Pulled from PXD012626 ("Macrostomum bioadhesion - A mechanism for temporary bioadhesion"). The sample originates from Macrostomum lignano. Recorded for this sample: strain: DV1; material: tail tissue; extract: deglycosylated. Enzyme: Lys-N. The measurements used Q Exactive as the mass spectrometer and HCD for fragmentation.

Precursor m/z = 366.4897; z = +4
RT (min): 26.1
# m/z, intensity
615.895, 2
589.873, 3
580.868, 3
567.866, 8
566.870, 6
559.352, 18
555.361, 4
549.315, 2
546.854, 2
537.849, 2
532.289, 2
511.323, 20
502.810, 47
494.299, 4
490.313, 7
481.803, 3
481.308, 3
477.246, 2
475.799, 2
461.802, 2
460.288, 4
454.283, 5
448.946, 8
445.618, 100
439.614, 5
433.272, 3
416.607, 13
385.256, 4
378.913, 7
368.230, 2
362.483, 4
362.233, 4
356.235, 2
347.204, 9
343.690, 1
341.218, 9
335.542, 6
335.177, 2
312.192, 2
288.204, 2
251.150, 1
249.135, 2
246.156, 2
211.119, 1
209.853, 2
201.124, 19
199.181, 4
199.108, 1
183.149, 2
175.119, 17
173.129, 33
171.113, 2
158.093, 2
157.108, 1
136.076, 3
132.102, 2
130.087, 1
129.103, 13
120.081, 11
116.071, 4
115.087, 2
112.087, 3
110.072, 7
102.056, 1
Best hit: KSLLPGRRGLPLR
ID confidence: 99%
Other contenders: n/a
Formula: C65H119N23O15
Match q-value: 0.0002
Precursor neutral mass: 1461.930 Da
Order not shown by the fragments: P5-R7, G9-L10
Peak labels:
* 112.09 = imm. R-NH3
* 157.11 = y1-H2O
* 158.09 = y1-NH3
* 171.11 = int GL
* 173.13 = int SL-CO
* 175.12 = y1
* 199.11 = b2-NH3
* 201.12 = int SL
* 288.20 = y2
* 312.19 = b3-NH3
* 341.22 = y9 3+
* 356.24 = y6 2+
* 362.23 = precursor-NH3 4+
* 362.48 = precursor-NH3 4+ 13C
* 368.23 = y3-NH3
* 378.91 = y10 3+
* 385.26 = y3
* 416.61 = y11 3+
* 445.62 = y12 3+
* 454.28 = y8-NH3 2+
* 502.81 = y9-NH3 2+
* 511.32 = y9 2+
* 555.36 = y5
* 559.35 = y10-NH3 2+
* 567.87 = y10 2+
* 615.90 = y11-NH3 2+